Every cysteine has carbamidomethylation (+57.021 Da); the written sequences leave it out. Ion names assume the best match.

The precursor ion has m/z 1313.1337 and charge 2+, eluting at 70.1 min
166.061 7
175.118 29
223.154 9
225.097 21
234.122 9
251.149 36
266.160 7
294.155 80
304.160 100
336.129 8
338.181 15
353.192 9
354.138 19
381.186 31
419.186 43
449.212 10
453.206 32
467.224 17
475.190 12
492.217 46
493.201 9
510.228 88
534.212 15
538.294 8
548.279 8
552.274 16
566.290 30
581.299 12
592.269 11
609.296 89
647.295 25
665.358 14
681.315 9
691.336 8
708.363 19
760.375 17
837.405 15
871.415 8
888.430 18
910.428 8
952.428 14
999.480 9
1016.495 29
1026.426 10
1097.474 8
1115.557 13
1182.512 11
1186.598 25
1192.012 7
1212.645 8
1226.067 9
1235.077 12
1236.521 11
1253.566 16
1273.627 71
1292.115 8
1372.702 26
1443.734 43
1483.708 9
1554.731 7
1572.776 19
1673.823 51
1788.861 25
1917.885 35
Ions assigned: 175.118 -> y1, 225.097 -> int(HS), 266.160 -> a2, 294.155 -> b2, 304.160 -> y2, 336.129 -> int(HSE-H2O), 353.192 -> a3, 354.138 -> int(HSE), 381.186 -> b3, 419.186 -> y3, 453.206 -> int(HSEV), 492.217 -> b4-H2O, 510.228 -> b4, 534.212 -> y4, 581.299 -> a5, 609.296 -> b5, 647.295 -> y5, 708.363 -> b6, 760.375 -> y6, 837.405 -> b7, 871.415 -> y7-NH3, 888.430 -> y7, 952.428 -> b8, 1016.495 -> y8, 1115.557 -> y9, 1182.512 -> b10, 1186.598 -> y10, 1226.067 -> b22++, 1235.077 -> y22++, 1253.566 -> b11, 1273.627 -> y11, 1372.702 -> y12, 1443.734 -> y13, 1572.776 -> y14, 1673.823 -> y15, 1788.861 -> y16, 1917.885 -> y17
Peptide candidates:
1) [Carbamyl]-IHSEVVEDTEAVSAVQQLLDDER, secure, 99%
Precursor error: -1.4 ppm
Protein: Serine dehydratase-like (SDSL, Q96GA7)
Stretches of unproven order: none

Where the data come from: Species: Homo sapiens. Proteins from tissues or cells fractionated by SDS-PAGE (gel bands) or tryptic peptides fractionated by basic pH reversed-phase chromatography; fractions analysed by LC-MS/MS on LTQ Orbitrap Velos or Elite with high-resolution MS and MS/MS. Experimental condition: clinical group: histologically normal; time: fetal; material: testis; extract: basic reversed-phase peptide fractionation; method: basic reversed-phase fractionation, LTQ Orbitrap Elite; fraction: 24. Proteins were cut into peptides with trypsin. The experiment used HCD for fragmentation.